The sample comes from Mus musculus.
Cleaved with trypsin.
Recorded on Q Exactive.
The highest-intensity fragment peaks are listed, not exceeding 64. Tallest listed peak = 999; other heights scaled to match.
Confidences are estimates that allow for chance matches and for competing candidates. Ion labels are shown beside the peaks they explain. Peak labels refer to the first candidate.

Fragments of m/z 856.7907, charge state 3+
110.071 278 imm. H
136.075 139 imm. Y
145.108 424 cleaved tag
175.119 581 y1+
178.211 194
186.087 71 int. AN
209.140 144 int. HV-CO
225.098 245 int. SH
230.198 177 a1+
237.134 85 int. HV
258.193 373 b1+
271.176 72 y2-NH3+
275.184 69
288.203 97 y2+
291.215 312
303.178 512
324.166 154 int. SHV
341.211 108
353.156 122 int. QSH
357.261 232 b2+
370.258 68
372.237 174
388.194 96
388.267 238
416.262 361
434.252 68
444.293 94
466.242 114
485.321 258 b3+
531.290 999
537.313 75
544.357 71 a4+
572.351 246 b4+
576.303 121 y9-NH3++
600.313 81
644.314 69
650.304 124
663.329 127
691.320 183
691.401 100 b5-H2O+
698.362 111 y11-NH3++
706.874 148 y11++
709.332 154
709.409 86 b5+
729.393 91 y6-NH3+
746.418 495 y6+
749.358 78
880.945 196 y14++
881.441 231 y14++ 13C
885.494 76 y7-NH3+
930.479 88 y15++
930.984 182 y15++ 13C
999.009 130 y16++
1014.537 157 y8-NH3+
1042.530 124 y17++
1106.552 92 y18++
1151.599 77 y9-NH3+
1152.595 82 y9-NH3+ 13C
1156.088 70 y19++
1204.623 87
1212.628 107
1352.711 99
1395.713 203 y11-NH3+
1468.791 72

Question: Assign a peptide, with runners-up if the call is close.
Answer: (itraq4)-LVQSHVANYPFHERPPTYLR, probability 0.99

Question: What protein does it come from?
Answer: Lipase maturation factor 2 (Lmf2, Q8C3X8), residues 538 to 557.